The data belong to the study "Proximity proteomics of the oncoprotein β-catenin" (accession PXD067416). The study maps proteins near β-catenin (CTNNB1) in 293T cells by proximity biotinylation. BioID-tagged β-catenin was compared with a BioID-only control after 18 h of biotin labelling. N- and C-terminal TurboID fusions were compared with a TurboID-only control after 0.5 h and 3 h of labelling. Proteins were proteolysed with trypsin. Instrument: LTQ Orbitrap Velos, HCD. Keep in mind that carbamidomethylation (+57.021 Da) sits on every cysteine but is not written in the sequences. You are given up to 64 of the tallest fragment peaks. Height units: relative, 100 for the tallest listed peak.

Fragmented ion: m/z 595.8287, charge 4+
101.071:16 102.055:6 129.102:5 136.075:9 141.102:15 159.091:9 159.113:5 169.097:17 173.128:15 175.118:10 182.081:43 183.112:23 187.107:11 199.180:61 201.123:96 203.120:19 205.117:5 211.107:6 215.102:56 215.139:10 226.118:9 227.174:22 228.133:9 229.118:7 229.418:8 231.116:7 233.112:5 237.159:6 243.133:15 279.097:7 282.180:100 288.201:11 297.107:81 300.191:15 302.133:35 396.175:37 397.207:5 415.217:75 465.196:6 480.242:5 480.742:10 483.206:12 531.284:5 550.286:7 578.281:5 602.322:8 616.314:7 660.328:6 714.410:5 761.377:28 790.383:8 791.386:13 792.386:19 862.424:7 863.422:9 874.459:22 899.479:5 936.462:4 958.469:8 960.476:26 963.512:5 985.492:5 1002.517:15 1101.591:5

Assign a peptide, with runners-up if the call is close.
LLEVQGSRPGKNVQLTENEIR
Match confidence: 99%
Also possible: -

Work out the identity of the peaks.
mz,ion
199.180,a2
761.377,y6
227.174,b2
874.459,y7
101.071,imm(Q)
1002.517,y8
288.201,y2
175.118,y1
102.055,imm(E)
660.328,y5
985.492,y8-NH3
899.479,y16++
1101.591,y9
531.284,y4
963.512,y17++

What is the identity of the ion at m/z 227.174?
m/z 227.174 = b2; the first 2 residues (LL), charge 1+.

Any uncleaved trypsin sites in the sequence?
The number of missed sites is 1: after K11.